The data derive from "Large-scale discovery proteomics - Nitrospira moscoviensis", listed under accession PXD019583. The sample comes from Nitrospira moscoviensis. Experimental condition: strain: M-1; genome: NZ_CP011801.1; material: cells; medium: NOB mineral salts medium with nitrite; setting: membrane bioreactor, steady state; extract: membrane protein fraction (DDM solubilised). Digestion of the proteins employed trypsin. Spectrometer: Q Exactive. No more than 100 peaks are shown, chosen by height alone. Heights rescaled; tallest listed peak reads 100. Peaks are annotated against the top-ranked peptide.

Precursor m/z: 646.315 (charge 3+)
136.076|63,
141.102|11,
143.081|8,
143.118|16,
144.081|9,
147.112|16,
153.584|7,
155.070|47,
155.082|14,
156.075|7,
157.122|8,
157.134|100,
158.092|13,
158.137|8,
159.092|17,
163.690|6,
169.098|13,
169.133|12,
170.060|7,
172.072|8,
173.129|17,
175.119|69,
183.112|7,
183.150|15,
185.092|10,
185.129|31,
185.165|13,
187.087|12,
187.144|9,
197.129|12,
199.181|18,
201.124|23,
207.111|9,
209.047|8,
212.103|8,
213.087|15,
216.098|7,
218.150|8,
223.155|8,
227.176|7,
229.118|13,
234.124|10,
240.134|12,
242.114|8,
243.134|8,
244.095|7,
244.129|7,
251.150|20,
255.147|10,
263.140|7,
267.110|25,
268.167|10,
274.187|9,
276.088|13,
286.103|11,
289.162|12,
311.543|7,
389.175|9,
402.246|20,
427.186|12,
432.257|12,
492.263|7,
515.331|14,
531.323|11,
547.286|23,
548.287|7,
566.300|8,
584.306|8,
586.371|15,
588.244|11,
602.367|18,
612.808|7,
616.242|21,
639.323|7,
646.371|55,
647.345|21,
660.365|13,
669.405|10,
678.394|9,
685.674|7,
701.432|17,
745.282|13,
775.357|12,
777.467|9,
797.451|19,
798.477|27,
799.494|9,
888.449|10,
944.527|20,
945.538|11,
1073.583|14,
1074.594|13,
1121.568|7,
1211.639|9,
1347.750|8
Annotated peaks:
ion	m/z
y1	175.119
y2	289.162
y3	402.246
y4	515.331
y5	586.371
b2	185.129
y1-NH3	158.092
y6-CH4SO	669.405
y8-CH4SO	944.527
y9-CH4SO	1073.583
a2	157.134
a2 isotope	158.137
y8-CH4SO isotope	945.538
y9-CH4SO isotope	1074.594
Likeliest peptide: AISDFEHEFQM(ox)ALINR [probable, 90%]
PTMs: oxidation on M11 | Elemental formula: C85H129N23O27S | Precursor neutral mass: 1935.923 Da